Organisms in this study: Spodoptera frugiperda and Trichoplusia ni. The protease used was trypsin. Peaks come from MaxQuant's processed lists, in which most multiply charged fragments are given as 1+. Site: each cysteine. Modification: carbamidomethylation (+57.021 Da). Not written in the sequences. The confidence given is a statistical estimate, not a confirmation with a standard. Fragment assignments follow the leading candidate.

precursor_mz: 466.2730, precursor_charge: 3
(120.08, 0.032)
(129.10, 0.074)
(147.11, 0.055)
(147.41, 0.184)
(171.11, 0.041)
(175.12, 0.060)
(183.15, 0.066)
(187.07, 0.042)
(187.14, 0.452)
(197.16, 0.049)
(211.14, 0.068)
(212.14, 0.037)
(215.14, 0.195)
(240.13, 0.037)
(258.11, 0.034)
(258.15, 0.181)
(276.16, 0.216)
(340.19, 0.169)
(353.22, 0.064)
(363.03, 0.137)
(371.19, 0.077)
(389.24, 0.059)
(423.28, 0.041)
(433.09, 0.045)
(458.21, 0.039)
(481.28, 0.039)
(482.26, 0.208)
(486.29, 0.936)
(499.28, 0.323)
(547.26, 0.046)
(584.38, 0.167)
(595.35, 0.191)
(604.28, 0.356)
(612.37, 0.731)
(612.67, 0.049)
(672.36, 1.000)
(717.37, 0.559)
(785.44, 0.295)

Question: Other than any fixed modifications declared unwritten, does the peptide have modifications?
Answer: No, there is none to report.

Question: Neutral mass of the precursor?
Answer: It comes to 1395.797 Da, via (m/z − 1.00728) × 3.

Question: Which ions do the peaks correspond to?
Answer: 147.11 = y1 +K, 276.16 = y2 +E, 389.24 = y3 +L, 486.29 = y4 +P, 672.36 = y6 +GE, 785.44 = y7 +L, 499.28 = b4, 612.37 = b5 +I, 129.10 = y1-18, 258.15 = y2-18, 353.22 = b3-18, 481.28 = b4-18, 482.26 = b4-17, 595.35 = b5-17, 171.11 = internal LG, 183.15 = internal PL-28, 187.07 = internal GE, 211.14 = internal PL, 340.19 = internal EPL, 371.19 = internal LEQ

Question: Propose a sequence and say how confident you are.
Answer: {"KLEQILGEPLEK": "very high"}

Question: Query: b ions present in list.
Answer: b4 and b5.